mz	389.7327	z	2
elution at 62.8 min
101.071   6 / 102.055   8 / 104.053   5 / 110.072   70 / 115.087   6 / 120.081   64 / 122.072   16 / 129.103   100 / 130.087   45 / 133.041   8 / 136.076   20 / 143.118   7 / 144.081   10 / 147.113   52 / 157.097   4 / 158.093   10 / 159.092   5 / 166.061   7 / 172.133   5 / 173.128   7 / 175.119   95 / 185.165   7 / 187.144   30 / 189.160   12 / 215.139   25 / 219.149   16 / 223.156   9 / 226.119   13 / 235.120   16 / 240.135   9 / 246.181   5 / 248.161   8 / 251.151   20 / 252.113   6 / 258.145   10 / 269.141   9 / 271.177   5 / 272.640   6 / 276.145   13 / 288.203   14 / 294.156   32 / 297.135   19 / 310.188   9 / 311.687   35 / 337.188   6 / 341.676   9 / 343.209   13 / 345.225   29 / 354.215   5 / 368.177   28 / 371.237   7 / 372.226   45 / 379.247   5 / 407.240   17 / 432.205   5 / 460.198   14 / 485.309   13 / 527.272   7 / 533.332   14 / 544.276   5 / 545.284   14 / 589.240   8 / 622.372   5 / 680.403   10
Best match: GVHLPQK
ID confidence: very likely
Mass error: +1.4 ppm
Intensity explained: 40%
Bond coverage: 4 of 6
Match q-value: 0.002
Neutral mass: 777.451 Da
Termini: one end was not made by the enzyme
Assignments:
  101.071 imm Q
  110.072 imm H
  129.103 a2
  130.087 y1-NH3
  147.113 y1
  157.097 b2
  258.145 y2-NH3
  276.145 b3-H2O
  294.156 b3
  311.687 y5++
  354.215 y3-H2O
  372.226 y3
  379.247 a4
  407.240 b4
  485.309 y4
  622.372 y5

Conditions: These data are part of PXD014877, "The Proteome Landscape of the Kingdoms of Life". The digest was prepared with trypsin. Measured on Q Exactive (HCD).